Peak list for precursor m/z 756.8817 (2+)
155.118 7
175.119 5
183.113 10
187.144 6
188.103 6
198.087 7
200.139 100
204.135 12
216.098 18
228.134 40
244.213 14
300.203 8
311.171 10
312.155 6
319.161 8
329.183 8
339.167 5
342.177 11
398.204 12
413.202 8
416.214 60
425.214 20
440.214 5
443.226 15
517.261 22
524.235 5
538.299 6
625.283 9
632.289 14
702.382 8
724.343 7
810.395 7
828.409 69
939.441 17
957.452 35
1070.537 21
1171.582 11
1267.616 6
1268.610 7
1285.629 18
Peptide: NINTIEPVDTPN(+0.98)GK (prob. 98%)
Mods: deamidation on N12
Chemical formula: C64H105N17O25
Precursor mass error: +1.4 ppm
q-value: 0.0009
Protein match: VASt domain-containing protein (EHI_024350, C4M0I0)
Protein's organism: Entamoeba histolytica
Observed mass: 1511.749 Da
Stretches of unproven order: N1-I2, P7-V8, G13-K14
Fragment matches:
* 188.10 = int(NT-CO)
* 198.09 = int(NT-H2O)
* 200.14 = a2
* 204.14 = y2
* 216.10 = int(NT)
* 228.13 = b2
* 311.17 = int(INT-H2O)
* 312.16 = int(PVD)
* 319.16 = y3
* 329.18 = int(INT)
* 342.18 = b3
* 398.20 = y4-H2O
* 413.20 = int(PVDT)
* 416.21 = y4
* 425.21 = b4-H2O
* 443.23 = b4
* 517.26 = y5
* 538.30 = b5-H2O
* 625.28 = int(PVDTPN(+0.98))
* 632.29 = y6
* 810.40 = y8-H2O
* 828.41 = y8
* 939.44 = y9-H2O
* 957.45 = y9
* 1070.54 = y10
* 1171.58 = y11
* 1267.62 = y12-H2O
* 1268.61 = y12-NH3
* 1285.63 = y12

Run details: Derived from Entamoeba histolytica HM-1:IMSS. Proteolysis: trypsin. The instrument used was Orbitrap Fusion Lumos.